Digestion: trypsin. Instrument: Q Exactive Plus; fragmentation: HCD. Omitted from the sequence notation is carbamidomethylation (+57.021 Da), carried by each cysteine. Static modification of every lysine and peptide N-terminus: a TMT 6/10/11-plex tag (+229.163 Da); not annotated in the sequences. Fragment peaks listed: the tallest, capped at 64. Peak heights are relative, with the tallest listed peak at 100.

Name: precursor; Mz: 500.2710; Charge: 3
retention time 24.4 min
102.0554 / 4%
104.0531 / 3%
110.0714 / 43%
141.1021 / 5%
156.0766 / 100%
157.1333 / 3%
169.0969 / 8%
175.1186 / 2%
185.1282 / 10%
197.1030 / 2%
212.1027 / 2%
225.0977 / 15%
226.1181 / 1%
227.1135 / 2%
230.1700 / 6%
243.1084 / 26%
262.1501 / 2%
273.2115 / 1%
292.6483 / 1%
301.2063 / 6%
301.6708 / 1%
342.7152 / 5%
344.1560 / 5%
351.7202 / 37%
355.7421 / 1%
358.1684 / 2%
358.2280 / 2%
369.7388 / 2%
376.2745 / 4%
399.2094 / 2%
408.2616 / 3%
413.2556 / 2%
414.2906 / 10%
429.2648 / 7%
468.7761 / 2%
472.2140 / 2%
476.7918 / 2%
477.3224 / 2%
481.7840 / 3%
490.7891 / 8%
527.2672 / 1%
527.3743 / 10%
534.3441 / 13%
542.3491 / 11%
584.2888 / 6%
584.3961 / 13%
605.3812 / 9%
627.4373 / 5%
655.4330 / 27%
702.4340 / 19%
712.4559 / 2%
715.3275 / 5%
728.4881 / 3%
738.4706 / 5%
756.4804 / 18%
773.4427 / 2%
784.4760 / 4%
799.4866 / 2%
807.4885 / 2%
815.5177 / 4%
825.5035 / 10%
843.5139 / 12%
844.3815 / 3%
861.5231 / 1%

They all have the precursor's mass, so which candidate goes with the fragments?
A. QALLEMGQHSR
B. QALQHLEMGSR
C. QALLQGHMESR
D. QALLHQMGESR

(A)

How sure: almost certain
Peaks accounted for: 175.1186: y1+ +R | 262.1501: y2+ +S | 399.2094: y3+ +H | 527.2672: y4+ +Q | 584.2888: y5+ +G | 292.6483: y5++ | 715.3275: y6+ +M | 358.1684: y6++ | 358.2280: b1+ +Q | 429.2648: b2+ +A | 542.3491: b3+ +L | 655.4330: b4+ +L | 784.4760: b5+ +E | 627.4373: a4+ | 756.4804: a5+ | 102.0554: imm. E | 104.0531: imm. M | 110.0714: imm. H | 230.1700: intact tag